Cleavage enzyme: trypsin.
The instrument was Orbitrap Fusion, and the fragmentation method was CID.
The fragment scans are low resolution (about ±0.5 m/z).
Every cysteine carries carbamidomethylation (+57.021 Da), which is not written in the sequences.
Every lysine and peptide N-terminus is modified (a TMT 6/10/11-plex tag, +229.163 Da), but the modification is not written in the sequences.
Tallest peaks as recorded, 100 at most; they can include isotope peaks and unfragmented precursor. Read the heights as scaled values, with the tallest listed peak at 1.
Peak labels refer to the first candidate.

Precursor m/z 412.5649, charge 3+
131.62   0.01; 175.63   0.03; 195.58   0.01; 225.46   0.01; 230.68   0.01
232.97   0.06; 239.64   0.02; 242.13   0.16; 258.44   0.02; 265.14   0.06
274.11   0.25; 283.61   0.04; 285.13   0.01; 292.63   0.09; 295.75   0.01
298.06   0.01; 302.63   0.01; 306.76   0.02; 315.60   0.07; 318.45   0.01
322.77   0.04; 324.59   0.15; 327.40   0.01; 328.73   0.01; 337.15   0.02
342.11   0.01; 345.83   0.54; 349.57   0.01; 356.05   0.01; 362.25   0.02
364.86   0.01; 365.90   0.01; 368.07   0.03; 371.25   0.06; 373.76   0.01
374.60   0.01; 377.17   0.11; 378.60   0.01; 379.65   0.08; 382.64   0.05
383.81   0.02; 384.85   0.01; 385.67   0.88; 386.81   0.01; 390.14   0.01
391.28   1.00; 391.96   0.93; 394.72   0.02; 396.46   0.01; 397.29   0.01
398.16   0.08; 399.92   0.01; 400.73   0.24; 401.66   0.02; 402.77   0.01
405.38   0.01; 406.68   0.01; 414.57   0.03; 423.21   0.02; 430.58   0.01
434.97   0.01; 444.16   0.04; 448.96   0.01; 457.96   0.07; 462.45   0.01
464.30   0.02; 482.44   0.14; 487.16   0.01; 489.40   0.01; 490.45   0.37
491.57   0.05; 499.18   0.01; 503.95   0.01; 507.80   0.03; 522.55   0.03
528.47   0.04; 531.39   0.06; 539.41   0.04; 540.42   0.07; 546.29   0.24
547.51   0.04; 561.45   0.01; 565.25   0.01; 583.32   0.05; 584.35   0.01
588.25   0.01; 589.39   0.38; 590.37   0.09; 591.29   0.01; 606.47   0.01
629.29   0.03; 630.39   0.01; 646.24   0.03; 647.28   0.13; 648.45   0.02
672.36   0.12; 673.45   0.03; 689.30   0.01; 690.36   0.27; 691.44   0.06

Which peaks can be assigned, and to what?
mz,ion
546.29,y4
274.11,y4^2
647.28,y5
324.59,y5^2
377.17,b1
490.45,b2
589.39,b3
690.36,b4
345.83,b4^2
457.96,b6^2
531.39,b7^2
672.36,b4-H2O
491.57,b2+i
590.37,b3+i
648.45,y5+i
673.45,b4-H2O+i
691.44,b4+i

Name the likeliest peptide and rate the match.
FLVTHSM[+15.9949]R - 0.99

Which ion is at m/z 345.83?
At m/z 345.83: b4^2, corresponding to the first 4 residues (FLVT), charge 2+.

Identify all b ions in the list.
b1, b2, b3, b4, b6 and b7.